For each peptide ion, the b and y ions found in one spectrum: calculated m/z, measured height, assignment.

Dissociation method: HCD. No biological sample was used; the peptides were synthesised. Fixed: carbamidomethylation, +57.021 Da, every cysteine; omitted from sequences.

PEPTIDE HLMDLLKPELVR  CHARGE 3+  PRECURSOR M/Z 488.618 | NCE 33
175.119 0.20 (y1+)
251.150 0.24 (b2+)
274.187 0.02 (y2+)
307.187 0.21 (y5++)
371.235 0.04 (y6++)
382.191 0.03 (b3+)
387.271 0.13 (y3+)
484.319 0.01 (y8++)
497.218 0.24 (b4+)
516.314 0.13 (y4+)
541.832 0.01 (y9++)
607.352 0.06 (y10++)
610.302 0.27 (b5+)
613.367 1.00 (y5+)
663.894 0.03 (y11++)
723.386 0.11 (b6+)
741.462 0.15 (y6+)
854.546 0.04 (y7+)
1082.657 0.02 (y9+)

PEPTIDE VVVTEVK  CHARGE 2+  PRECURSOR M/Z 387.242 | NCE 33
147.113 0.46 (y1+)
199.144 0.50 (b2+)
246.181 0.81 (y2+)
298.213 0.01 (b3+)
375.224 0.17 (y3+)
476.271 0.58 (y4+)
528.303 0.02 (b5+)
575.340 1.00 (y5+)
674.408 0.34 (y6+)

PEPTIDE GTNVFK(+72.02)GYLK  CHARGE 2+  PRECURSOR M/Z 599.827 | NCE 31
147.113 0.47 (y1+)
159.076 0.31 (b2+)
260.197 0.22 (y2+)
273.119 0.26 (b3+)
360.190 0.01 (b6++)
372.188 0.06 (b4+)
423.260 0.10 (y3+)
480.282 0.37 (y4+)
519.256 0.02 (b5+)
680.398 0.40 (y5+)
719.372 0.01 (b6+)
827.466 1.00 (y6+)
926.535 0.23 (y7+)
1040.578 0.16 (y8+)
1052.541 0.01 (b9+)
1141.625 0.01 (y9+)

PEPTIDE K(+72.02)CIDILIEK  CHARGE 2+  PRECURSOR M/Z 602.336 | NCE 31
147.113 1.00 (y1+)
276.155 0.50 (y2+)
361.154 0.01 (b2+)
365.721 0.01 (y6++)
389.239 0.28 (y3+)
474.238 0.01 (b3+)
502.278 0.02 (y8++)
502.324 0.29 (y4+)
615.408 0.21 (y5+)
843.519 0.55 (y7+)

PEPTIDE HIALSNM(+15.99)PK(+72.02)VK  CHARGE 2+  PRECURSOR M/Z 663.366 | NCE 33
147.113 0.16 (y1+)
246.181 0.04 (y2+)
251.150 1.00 (b2+)
322.187 0.23 (b3+)
392.195 0.04 (b7++)
435.271 0.12 (b4+)
543.350 0.60 (y4+)
636.346 0.05 (b6+)
690.385 0.04 (y5+)
783.382 0.10 (b7+)
804.428 0.07 (y6+)
891.460 0.21 (y7+)
1004.544 0.16 (y8+)
1075.582 0.98 (y9+)
1080.551 0.07 (b9+)
1188.666 0.14 (y10+)

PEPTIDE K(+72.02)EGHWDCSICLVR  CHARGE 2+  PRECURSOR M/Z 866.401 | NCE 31
175.119 0.86 (y1+)
274.187 0.23 (y2+)
330.166 0.72 (b2+)
387.271 0.14 (y3+)
454.228 0.04 (y7++)
524.246 1.00 (b4+)
710.326 0.26 (b5+)
779.345 0.12 (b12++)
825.353 0.21 (b6+)
1022.476 0.24 (y8+)
1185.499 0.06 (b9+)

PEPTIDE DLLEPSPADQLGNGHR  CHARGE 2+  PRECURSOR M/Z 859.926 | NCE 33
175.119 0.21 (y1+)
229.118 0.53 (b2+)
342.202 0.21 (b3+)
369.199 0.05 (y3+)
471.245 0.03 (b4+)
483.242 0.03 (y4+)
532.765 0.34 (y10++)
540.264 0.16 (y5+)
576.281 0.07 (y11++)
624.808 0.17 (y12++)
653.348 0.13 (y6+)
781.406 0.24 (y7+)
896.433 0.11 (y8+)
967.470 0.07 (y9+)
1064.523 0.31 (y10+)
1151.555 0.11 (y11+)
1248.608 1.00 (y12+)
1377.651 0.08 (y13+)

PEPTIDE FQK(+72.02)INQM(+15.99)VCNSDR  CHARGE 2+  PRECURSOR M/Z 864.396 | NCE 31
175.119 0.60 (y1+)
276.134 0.25 (b2+)
290.146 0.04 (y2+)
377.178 0.24 (y3+)
476.250 1.00 (b3+)
491.221 0.18 (y4+)
589.334 0.09 (b4+)
703.377 0.01 (b5+)
831.436 0.02 (b6+)
1077.540 0.06 (b8+)
1438.645 0.01 (b11+)

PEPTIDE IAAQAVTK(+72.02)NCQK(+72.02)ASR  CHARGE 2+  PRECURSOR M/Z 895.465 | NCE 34
175.119 0.47 (y1+)
185.128 1.00 (b2+)
256.166 0.41 (b3+)
262.151 0.27 (y2+)
333.188 0.66 (y3+)
384.224 0.33 (b4+)
455.261 0.51 (b5+)
533.304 0.33 (y4+)
661.363 0.31 (y5+)
855.493 0.09 (b8+)

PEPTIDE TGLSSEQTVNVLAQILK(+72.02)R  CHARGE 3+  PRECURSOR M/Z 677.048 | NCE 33
159.076 0.07 (b2+)
175.119 0.24 (y1+)
244.663 0.02 (y3++)
272.160 0.07 (b3+)
301.205 0.01 (y4++)
359.193 0.04 (b4+)
365.235 0.01 (y5++)
375.235 0.18 (y2+)
400.753 0.01 (y6++)
446.225 0.02 (b5+)
488.319 0.50 (y3+)
575.267 0.03 (b6+)
601.403 0.41 (y4+)
703.326 0.07 (b7+)
729.462 0.56 (y5+)
800.499 1.00 (y6+)
804.373 0.11 (b8+)
903.442 0.07 (b9+)
913.583 0.50 (y7+)
1012.651 0.08 (y8+)
1017.485 0.23 (b10+)
1116.553 0.26 (b11+)
1126.694 0.23 (y9+)
1225.763 0.03 (y10+)
1229.637 0.02 (b12+)
1300.674 0.01 (b13+)
1326.810 0.02 (y11+)
1428.733 0.01 (b14+)

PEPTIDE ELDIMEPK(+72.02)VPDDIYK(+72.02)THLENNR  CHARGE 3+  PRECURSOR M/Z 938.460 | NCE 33
175.119 0.11 (y1+)
243.134 0.09 (b2+)
289.162 0.04 (y2+)
358.161 0.48 (b3+)
403.205 0.15 (y3+)
471.245 0.15 (b4+)
532.247 0.18 (y4+)
602.285 0.05 (b5+)
645.331 0.14 (y5+)
680.354 0.06 (y10++)
731.328 0.07 (b6+)
737.868 0.09 (y11++)
782.390 0.28 (y6+)
795.381 0.04 (y12++)
843.908 0.59 (y13++)
883.438 0.37 (y7+)
893.442 0.12 (y14++)
993.500 0.07 (y15++)
1042.026 0.32 (y16++)
1083.554 0.17 (y8+)
1106.548 0.05 (y17++)
1246.617 0.29 (y9+)
1359.702 0.19 (y10+)
1474.729 0.16 (y11+)
1686.808 1.00 (y13+)
1785.877 0.12 (y14+)